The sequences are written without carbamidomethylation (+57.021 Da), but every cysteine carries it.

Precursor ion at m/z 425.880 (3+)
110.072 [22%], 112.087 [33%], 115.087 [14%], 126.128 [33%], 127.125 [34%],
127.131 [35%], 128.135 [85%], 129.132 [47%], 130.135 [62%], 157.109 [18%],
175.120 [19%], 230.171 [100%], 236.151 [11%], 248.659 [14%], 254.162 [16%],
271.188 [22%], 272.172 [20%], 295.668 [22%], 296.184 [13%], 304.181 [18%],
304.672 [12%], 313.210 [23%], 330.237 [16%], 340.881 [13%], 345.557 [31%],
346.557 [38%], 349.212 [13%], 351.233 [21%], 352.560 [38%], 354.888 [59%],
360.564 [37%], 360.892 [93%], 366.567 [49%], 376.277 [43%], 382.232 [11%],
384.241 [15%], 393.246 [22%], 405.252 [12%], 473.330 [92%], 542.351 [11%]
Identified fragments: no ion series assigned
Candidate sequences: unassigned
Precursor neutral mass: 1274.618 Da

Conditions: Taxonomy: Mus musculus. Recorded for this sample: strain: C57BL/6J; material: pancreatic islets.